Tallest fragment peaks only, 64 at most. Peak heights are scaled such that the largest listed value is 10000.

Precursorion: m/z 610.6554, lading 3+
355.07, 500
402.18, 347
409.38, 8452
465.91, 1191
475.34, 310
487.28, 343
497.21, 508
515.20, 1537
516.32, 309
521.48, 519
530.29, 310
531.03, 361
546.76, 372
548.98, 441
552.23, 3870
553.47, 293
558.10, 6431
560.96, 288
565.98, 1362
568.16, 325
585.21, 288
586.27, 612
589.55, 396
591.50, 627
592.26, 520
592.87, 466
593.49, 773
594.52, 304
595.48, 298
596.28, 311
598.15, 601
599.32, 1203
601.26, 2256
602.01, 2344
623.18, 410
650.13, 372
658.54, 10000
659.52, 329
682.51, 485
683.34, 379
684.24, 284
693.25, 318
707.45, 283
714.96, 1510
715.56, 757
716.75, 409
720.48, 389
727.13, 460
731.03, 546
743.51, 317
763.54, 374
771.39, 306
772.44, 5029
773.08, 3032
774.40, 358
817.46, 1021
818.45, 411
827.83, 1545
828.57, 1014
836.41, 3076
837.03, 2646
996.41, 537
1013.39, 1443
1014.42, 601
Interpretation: SAQDIANAELPPTHPIR
Probability correct: 99%
Elemental formula: C79H128N24O26
Calculated mass: 1828.9432 Da
Precursor mass error: +0.7 ppm
Explained intensity: 57%
Bonds covered: 11 of 16
Measured neutral mass: 1828.944 Da
Order not shown by the fragments: S1-A2, P12-I16
Fragment ions: 720.48 y6, 817.46 y7, 409.38 y7(2+), 465.91 y8(2+), 530.29 y9(2+), 565.98 y10(2+), 658.54 y12(2+), 772.44 y14(2+), 836.41 y15(2+), 558.10 y15(3+), 402.18 b4, 515.20 b5, 586.27 b6, 771.39 b8, 1013.39 b10, 828.57 b16(2+), 497.21 b5-18, 516.32 b5+i, 818.45 y7+i, 1014.42 b10+i

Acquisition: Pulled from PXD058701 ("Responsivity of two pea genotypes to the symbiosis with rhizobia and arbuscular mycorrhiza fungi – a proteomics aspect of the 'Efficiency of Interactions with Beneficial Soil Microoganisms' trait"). The sample material stems from Lathyrus oleraceus. Sample conditions: strain: k-3358 (low responsive); material: root; treatment: non-inoculated control; time: 4 weeks growth; medium: non-sterile soil. Proteolysis: trypsin. The instrument was LTQ Orbitrap, and the fragmentation method was CID. Expect fragment mass errors of up to 0.5 m/z.